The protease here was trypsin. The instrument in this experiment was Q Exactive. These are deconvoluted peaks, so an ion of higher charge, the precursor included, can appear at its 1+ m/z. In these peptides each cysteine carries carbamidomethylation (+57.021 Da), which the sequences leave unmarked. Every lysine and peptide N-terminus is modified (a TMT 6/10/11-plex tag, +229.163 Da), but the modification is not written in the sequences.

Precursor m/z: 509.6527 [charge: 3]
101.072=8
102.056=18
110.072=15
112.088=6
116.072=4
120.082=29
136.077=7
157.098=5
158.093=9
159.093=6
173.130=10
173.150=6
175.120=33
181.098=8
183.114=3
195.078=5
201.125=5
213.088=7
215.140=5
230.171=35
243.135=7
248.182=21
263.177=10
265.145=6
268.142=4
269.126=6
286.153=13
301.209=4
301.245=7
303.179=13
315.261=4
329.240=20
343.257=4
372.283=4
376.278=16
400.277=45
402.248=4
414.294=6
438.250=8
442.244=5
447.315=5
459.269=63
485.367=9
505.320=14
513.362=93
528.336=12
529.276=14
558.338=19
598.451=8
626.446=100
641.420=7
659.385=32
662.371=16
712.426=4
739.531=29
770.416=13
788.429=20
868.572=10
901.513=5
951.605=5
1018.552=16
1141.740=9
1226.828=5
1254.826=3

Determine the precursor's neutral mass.
1525.936 Da; that is (m/z − 1.00728) times 3.

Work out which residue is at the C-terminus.
R, arginine.

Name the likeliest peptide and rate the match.
- VALLLETVGVQR (almost certain)

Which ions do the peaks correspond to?
  101.072 immonium Q
  102.056 immonium E
  112.088 immonium R-NH3
  157.098 internal VG
  158.093 y1-NH3
  173.130 internal TV-CO
  175.120 y1
  183.114 internal TV-H2O
  201.125 internal TV
  215.140 internal LE-CO
  230.171 cleaved tag
  243.135 internal LE
  286.153 y2-NH3
  301.245 a1
  303.179 y2
  329.240 b1
  372.283 a2
  400.277 b2
  402.248 y3
  442.244 y4-NH3
  459.269 y4
  485.367 a3
  513.362 b3
  558.338 y5
  598.451 a4
  626.446 b4
  659.385 y6
  739.531 b5
  770.416 y7-H2O
  788.429 y7
  868.572 b6
  901.513 y8
  951.605 b7-H2O

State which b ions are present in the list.
b1, b2, b3, b4, b5 and b6.

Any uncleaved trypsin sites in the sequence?
No site was missed.

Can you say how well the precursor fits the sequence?
We calculate m/z 509.6538, so the error is -2.1 ppm.